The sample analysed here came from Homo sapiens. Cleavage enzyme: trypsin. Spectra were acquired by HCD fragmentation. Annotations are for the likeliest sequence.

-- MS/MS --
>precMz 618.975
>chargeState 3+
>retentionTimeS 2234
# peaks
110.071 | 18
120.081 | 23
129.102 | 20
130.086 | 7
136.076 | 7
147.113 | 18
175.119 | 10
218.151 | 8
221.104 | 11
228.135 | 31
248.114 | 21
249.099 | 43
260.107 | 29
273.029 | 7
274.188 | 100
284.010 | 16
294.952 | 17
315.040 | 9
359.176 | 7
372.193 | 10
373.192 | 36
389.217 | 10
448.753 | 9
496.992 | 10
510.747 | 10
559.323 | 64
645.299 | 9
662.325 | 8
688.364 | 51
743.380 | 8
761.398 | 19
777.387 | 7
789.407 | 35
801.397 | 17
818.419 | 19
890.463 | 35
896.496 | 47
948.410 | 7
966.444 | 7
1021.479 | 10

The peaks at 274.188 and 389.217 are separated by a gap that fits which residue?
Delta = 115.029; match: aspartate (D) (residue mass 115.027).

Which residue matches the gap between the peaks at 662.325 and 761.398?
The spacing comes out at 99.073. That corresponds to valine (V), residue mass 99.068.

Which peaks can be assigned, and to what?
274.188  y2
559.323  y5
688.364  y6
249.099  b2-NH3
890.463  y8
789.407  y7
248.114  b2-H2O
761.398  b7
818.419  b8
110.071  imm(H)
801.397  b8-NH3
389.217  y3
175.119  y1
372.193  y3-NH3
645.299  b6-NH3
662.325  b6
743.380  b7-H2O

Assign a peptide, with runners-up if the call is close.
QHPELGVGM[Oxidation]TTEGIDVR
Confidence in the match: 99%